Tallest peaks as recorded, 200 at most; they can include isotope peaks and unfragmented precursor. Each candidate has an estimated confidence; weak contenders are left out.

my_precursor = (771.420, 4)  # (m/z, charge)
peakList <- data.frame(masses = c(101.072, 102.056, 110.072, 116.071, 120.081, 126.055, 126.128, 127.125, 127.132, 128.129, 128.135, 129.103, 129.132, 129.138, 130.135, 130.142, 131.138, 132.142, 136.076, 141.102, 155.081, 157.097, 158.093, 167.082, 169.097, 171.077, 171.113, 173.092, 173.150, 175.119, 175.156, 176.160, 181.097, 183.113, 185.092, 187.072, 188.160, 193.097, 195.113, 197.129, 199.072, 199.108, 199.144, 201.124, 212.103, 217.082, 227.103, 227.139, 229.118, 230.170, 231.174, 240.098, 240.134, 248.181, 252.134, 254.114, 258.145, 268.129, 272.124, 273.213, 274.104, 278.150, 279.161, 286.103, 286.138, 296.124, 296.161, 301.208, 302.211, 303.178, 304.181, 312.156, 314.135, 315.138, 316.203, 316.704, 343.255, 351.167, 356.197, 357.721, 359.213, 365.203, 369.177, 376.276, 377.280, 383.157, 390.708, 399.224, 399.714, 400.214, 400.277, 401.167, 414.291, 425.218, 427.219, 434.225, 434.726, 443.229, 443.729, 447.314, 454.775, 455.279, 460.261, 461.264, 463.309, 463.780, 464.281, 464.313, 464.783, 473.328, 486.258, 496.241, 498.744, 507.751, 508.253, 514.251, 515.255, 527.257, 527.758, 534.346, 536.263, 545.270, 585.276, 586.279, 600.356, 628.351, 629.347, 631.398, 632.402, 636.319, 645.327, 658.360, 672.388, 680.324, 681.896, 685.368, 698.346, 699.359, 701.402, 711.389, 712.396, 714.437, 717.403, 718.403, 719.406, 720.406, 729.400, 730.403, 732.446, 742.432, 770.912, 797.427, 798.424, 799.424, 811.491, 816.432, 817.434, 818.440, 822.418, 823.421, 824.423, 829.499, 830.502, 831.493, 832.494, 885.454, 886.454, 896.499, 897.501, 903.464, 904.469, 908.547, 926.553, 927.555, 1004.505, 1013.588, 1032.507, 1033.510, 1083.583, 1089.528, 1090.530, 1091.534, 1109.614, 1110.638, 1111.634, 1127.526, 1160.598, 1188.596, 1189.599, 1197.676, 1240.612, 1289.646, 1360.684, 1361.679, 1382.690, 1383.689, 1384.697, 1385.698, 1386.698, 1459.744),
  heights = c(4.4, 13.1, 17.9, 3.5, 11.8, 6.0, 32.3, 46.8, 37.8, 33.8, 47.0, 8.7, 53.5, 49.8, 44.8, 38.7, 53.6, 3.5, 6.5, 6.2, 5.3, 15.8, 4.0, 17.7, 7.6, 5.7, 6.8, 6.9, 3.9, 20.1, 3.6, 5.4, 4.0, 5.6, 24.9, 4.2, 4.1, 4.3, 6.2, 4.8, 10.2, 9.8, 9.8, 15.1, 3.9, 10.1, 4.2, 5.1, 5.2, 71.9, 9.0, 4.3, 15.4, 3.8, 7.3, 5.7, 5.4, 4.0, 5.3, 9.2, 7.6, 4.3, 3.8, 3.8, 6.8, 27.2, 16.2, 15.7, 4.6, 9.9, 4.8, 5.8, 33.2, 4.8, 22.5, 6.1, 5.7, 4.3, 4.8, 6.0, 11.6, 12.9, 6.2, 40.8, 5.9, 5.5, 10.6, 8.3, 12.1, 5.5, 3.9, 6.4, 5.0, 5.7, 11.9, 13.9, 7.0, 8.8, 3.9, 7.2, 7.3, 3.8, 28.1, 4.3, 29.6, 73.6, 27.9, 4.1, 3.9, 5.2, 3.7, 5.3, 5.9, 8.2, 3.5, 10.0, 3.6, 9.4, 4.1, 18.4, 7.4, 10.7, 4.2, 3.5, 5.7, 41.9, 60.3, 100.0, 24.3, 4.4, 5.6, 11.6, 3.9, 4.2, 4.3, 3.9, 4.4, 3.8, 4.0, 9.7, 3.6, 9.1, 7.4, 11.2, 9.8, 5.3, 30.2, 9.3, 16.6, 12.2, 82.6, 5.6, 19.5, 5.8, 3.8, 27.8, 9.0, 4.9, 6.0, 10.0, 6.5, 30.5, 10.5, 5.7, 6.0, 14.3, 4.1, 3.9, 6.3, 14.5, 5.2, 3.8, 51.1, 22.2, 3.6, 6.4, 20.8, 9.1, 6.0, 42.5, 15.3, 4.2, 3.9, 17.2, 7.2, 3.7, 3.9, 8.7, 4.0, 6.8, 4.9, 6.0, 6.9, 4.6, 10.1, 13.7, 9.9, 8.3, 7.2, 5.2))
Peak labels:
y1 376.28
y2 463.31
y3 534.35
y4 631.40
y4++ 316.20
y5 732.45
y6 829.50
y7 926.55
y7++ 463.78
y8 1013.59
y9 1110.64
y10 1197.68
y16++ 897.50
b1 359.21
b2 460.26
b4 628.35
b5 729.40
b6 816.43
b7 903.46
b8 1032.51
b9 1089.53
b10 1188.60
b11 1289.65
b12 1360.68
b13 1459.74
y5-H2O 714.44
y5-H2O++ 357.72
y6-H2O 811.49
y7-H2O 908.55
y7-H2O++ 454.78
b5-H2O 711.39
b6-H2O 798.42
b7-H2O 885.45
a4 600.36
a5 701.40
a8 1004.51
a10 1160.60
internal GV-CO 129.10
internal PA-CO 141.10
internal AT-H2O 155.08
internal GV 157.10
internal PS-H2O 167.08
internal PA 169.10
internal AV 171.11
internal AT 173.09
internal TP-H2O 181.10
internal VT-H2O 183.11
internal PS 185.09
internal EG 187.07
internal PP 195.11
internal VP 197.13
internal SE-H2O 199.07
internal TP 199.11
internal VT 201.12
internal SE 217.08
internal GVT-H2O 240.13
internal SPS-H2O 254.11
internal GVT 258.15
internal EGV-H2O 268.13
internal SPS 272.12
internal SEG 274.10
internal PPT-H2O 278.15
internal EGV 286.14
internal PSE-H2O 296.12
internal PPT 296.16
internal PSE 314.14
internal SPSP 369.18
internal PSEI 427.22
internal PSEIS 514.25
immonium E 102.06
intact tag 230.17
tag reporter 126.13
tag reporter 127.13
tag reporter 127.13
tag reporter 128.13
tag reporter 128.14
tag reporter 129.13
tag reporter 129.14
tag reporter 130.14
tag reporter 130.14
tag reporter 131.14
tag reporter isotope 132.14
intact tag isotope 231.17
internal PSE isotope 315.14
y4++ isotope 316.70
y1 isotope 377.28
y7-H2O++ isotope 455.28
b2 isotope 461.26
y7++ isotope 464.28
y2 isotope 464.31
y7++ 2nd isotope 464.78
internal PSEIS isotope 515.26
y4 isotope 632.40
b5-H2O isotope 712.40
b5 isotope 730.40
b6-H2O isotope 799.42
b6 isotope 817.43
b6 2nd isotope 818.44
y6 isotope 830.50
b7-H2O isotope 886.45
b7 isotope 904.47
y7 isotope 927.56
b8 isotope 1033.51
b9 isotope 1090.53
b9 2nd isotope 1091.53
y9 isotope 1111.63
b10 isotope 1189.60
b12 isotope 1361.68
Putative IDs:
  [TMT6plex]-ETPATSSEGVTAVPSEISPSPPTPASK[TMT6plex] [90%]
Modified residues: a TMT 6/10/11-plex tag on the N-terminus and a TMT 6/10/11-plex tag on K27 | Molecular formula: C128[13C]8H222N30[15N]2O48 | Calculated mass: 3081.6123 Da | Backbone bonds with an ion: 22 of 26 | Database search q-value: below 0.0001 | Protein: Nascent polypeptide-associated complex subunit alpha, muscle-specific form (Naca, P70670) | Taxon: Mus musculus | Order not fixed by the main ion series: P3-A4, P14-I17

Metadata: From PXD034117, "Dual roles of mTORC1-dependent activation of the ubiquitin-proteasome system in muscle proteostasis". Source species: Mus musculus. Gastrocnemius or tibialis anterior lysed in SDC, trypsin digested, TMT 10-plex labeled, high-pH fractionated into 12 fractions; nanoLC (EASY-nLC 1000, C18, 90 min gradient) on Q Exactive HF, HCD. Conditions of this sample: material: skeletal muscle. Digested with trypsin. Analysis was carried out on Q Exactive HF.